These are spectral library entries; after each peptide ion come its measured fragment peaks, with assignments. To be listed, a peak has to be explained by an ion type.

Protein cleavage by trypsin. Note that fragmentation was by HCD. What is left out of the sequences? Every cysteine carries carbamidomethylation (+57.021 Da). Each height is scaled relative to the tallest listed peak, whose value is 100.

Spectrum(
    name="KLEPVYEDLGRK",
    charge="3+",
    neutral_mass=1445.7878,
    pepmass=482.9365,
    peak_list=[(237.163,37,"y4²⁺"),(294.677,25,"y5²⁺"),(360.234,51,"y3"),(456.296,60,"y4-NH3"),(468.284,29,"b4"),(473.319,81,"y4"),(538.792,51,"y9²⁺"),(567.350,76,"b5"),(588.352,100,"y5"),(717.388,72,"y6"),(880.453,75,"y7")]
)
Probability correct: 0.98

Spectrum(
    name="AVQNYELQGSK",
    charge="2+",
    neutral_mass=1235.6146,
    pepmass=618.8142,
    peak_list=[(129.102,42,"y1-H2O"),(130.086,29,"y1-NH3"),(136.076,28,"Y immonium"),(143.117,100,"a2"),(147.113,25,"y1"),(171.113,33,"b2"),(291.167,53,"y3"),(401.214,27,"y4-H2O"),(402.200,23,"y4-NH3"),(419.225,27,"y4"),(525.257,24,"y9-NH3²⁺"),(532.310,37,"y5"),(661.361,33,"y6"),(824.422,46,"y7"),(938.466,48,"y8"),(1049.485,39,"y9-NH3")]
)
Probability correct: 0.99

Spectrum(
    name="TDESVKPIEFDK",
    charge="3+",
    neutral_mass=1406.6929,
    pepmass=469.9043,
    peak_list=[(147.113,100,"y1"),(189.087,43,"a2"),(199.071,23,"b2-H2O"),(217.081,64,"b2"),(262.139,26,"y2"),(409.207,19,"y3"),(491.244,17,"b9-H2O²⁺"),(748.392,89,"y6"),(876.482,30,"y7")]
)
Probability correct: 0.99

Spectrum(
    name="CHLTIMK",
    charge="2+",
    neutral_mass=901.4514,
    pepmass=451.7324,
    peak_list=[(101.107,5,"K immonium"),(104.053,35,"M immonium"),(110.071,76,"H immonium"),(129.102,100,"y1-H2O"),(130.086,82,"y1-NH3"),(133.043,10,"a1"),(147.113,95,"y1"),(260.142,4,"y2-H2O"),(270.101,8,"a2"),(278.153,25,"y2"),(280.085,3,"b2-H2O"),(298.096,48,"b2"),(352.197,3,"internal HLT"),(371.718,13,"y6²⁺"),(391.235,4,"y3"),(411.176,24,"b3"),(442.726,3,"precursor-H2O²⁺"),(443.220,6,"precursor-NH3²⁺"),(443.723,6,"precursor-NH3²⁺+i"),(465.279,3,"internal HLTI"),(494.217,26,"b4-H2O"),(512.227,23,"b4"),(605.367,16,"y5"),(607.301,20,"b5-H2O"),(625.314,9,"b5"),(742.431,3,"y6")]
)
Probability correct: 0.98